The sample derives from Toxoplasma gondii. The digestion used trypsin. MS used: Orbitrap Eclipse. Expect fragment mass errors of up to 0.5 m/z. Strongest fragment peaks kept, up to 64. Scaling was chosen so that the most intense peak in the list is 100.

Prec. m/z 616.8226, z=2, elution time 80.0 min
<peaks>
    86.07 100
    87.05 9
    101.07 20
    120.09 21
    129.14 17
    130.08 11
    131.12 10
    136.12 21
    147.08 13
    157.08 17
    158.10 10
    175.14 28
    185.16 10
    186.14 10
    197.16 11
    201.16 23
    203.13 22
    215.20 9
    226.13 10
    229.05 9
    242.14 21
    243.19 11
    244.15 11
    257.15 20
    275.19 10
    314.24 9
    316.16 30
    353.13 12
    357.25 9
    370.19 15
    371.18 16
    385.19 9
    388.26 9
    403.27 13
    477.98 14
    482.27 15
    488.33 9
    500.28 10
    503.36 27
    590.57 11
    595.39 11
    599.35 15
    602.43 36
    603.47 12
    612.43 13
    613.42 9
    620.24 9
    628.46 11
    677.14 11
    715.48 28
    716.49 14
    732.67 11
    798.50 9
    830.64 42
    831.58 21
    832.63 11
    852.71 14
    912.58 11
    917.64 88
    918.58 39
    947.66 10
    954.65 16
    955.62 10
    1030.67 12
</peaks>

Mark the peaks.
- 86.07: L/I immonium
- 129.14: y1-H2O
- 147.08: y1
- 175.14: a2
- 185.16: b2-H2O
- 203.13: b2
- 316.16: b3
- 385.19: b4-H2O
- 388.26: y3
- 403.27: b4
- 500.28: b5-H2O
- 503.36: y4
- 602.43: y5
- 603.47: y5 13C
- 715.48: y6
- 716.49: y6 13C
- 830.64: y7
- 831.58: y7 13C
- 917.64: y8
- 918.58: y8 13C
- 1030.67: y9

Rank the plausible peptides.
* SDLSDLVDQLK (99%)

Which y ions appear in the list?
y1, y3, y4, y5, y6, y7, y8 and y9.

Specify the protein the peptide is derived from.
protein disulfide-isomerase (TGME49_238040, S8GGD3), residues 473 to 483.

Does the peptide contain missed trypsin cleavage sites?
No missed cleavages.